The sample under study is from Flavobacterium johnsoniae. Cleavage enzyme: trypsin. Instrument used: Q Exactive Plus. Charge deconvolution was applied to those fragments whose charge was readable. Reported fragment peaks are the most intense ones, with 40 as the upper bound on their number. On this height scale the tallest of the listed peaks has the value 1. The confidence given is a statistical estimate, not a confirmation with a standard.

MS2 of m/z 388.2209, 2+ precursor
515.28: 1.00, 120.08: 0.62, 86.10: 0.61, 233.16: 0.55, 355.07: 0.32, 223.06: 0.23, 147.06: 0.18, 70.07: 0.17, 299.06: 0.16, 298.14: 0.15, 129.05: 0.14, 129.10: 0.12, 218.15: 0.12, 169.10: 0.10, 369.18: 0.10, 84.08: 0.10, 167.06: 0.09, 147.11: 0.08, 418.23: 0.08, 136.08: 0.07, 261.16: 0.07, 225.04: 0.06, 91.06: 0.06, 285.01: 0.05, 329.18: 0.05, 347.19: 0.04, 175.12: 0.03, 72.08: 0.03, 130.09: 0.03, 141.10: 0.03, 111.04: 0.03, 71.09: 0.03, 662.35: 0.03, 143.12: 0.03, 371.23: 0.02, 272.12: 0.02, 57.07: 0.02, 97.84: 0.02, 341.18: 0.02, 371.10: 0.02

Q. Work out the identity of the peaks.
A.
147.11  y1
218.15  y2
347.19  y3
418.23  y4
515.28  y5
662.35  y6
261.16  b2
129.10  y1-H2O
130.09  y1-NH3
329.18  y3-H2O
233.16  a2
141.10  int. PA-CO
169.10  int. PA
272.12  int. AEA
298.14  int. PAE
369.18  int. PAEA
70.07  immonium P
84.08  immonium K-NH3
86.10  immonium L/I
120.08  immonium F

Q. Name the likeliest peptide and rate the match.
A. LFPAEAK
Match confidence: 0.99
Alternative assignments: none in contention

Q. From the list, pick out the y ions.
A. y1, y2, y3, y4, y5 and y6.

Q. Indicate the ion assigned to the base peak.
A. m/z 515.28 represents y5, namely the last 5 residues (PAEAK), charge 1+.

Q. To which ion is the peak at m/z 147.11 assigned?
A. m/z 147.11 corresponds to y1, i.e. the last residue (K), charge 1+.

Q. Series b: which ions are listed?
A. b2.